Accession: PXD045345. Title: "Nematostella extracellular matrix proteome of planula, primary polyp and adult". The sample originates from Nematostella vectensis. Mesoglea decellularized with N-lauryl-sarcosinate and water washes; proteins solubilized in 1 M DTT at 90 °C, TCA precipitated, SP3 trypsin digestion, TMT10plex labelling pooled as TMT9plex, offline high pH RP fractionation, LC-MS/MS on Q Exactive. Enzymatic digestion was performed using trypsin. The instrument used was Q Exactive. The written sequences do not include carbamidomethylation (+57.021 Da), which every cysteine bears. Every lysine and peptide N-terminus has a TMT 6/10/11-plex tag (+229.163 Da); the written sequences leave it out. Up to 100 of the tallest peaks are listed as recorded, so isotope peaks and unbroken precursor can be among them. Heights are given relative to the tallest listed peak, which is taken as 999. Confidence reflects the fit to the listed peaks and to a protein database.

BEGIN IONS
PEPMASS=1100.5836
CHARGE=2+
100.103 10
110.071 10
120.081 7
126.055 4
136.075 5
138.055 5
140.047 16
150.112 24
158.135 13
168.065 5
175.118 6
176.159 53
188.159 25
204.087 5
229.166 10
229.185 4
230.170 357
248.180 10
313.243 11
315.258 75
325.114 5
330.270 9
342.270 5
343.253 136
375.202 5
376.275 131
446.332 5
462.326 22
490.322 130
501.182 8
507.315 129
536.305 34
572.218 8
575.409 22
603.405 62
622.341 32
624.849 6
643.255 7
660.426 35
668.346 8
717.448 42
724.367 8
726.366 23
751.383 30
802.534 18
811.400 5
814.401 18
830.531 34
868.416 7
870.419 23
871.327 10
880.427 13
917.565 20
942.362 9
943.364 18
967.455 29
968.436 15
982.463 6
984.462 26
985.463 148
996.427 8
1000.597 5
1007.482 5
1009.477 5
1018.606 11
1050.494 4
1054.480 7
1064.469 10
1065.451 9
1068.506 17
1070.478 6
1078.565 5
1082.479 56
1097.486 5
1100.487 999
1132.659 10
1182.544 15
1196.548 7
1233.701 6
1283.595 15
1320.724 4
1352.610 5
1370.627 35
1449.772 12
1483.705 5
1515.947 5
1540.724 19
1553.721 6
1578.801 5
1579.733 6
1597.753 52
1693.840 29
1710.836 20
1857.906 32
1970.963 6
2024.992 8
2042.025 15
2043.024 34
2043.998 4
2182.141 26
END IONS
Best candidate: IFIGGLSTNTSEEDMK [99%]
Mods: only the fixed ones; Formula: C90[13C]8H160N20[15N]2O32S; Error: +1.3 ppm; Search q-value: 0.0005; Protein match: RRM domain-containing protein (NEMVEDRAFT_v1g108947, A7S8S5); Residues: 91-106; Neutral mass: 2199.153 Da; Order not fixed by the main ion series: none
Marked peaks:
| m/z | ion |
|---|---|
| 230.170 | intact tag |
| 343.253 | b1 |
| 376.275 | y1 |
| 490.322 | b2 |
| 507.315 | y2 |
| 315.258 | a1 |
| 603.405 | b3 |
| 1597.753 | y13 |
| 717.448 | b5 |
| 1370.627 | y10 |
| 660.426 | b4 |
| 830.531 | b6 |
| 1857.906 | y15 |
| 622.341 | y3 |
| 751.383 | y4 |
| 967.455 | y6 |
| 1693.840 | b14 |
| 575.409 | a3 |
| 462.326 | a2 |
| 1710.836 | y14 |
| 917.565 | b7 |
| 1540.724 | y12 |
| 802.534 | a6 |
| 1068.506 | y7 |
| 1283.595 | y9 |
| 1182.544 | y8 |
| 880.427 | y5 |
| 1449.772 | b12 |
| 1018.606 | b8 |
| 1132.659 | b9 |
| 120.081 | imm(F) |
| 1579.733 | y13-H2O |
| 1233.701 | b10 |
| 1000.597 | b8-H2O |
| 1352.610 | y10-H2O |
| 1483.705 | y11 |
| 375.202 | int(FIGG) |
| 1050.494 | y7-H2O |
| 1320.724 | b11 |